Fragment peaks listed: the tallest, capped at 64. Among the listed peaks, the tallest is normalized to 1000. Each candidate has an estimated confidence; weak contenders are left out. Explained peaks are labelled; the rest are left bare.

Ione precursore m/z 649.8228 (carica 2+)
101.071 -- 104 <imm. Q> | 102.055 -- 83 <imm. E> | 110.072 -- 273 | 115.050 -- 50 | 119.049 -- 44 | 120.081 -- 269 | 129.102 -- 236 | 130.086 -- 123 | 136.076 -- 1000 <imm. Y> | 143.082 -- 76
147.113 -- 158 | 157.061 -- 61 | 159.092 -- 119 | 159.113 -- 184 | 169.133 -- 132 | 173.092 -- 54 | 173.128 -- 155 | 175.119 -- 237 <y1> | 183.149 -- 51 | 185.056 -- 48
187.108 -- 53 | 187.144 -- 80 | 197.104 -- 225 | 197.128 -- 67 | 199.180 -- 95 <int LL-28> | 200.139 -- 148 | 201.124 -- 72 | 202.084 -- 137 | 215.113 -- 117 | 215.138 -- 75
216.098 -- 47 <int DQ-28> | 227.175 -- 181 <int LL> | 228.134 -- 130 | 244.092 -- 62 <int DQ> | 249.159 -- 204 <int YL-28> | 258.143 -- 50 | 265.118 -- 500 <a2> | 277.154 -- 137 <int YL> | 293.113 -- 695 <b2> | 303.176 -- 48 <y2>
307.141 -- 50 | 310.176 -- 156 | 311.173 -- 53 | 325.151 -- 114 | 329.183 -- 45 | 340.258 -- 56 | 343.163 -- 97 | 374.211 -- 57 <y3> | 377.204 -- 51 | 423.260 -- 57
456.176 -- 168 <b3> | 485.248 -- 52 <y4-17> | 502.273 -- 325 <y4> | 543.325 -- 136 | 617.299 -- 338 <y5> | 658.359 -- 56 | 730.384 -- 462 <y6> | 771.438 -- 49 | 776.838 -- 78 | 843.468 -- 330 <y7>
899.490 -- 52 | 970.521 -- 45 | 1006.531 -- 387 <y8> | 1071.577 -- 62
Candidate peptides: {"YEYLLDQAQR": 0.99}
Mods: none | Molecular formula: C58H87N15O19 | Matched intensity: 56% | Source protein: Cell division cycle 5, isoform A (Cdc5, Q9W0R0) | Location: 100-109 | Protein's organism: Drosophila melanogaster | Residues the ladder does not order: Y1-E2

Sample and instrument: Sample: Drosophila melanogaster. Proteins were proteolysed with trypsin. Peptides were fragmented with HCD and the spectra were recorded on Q Exactive.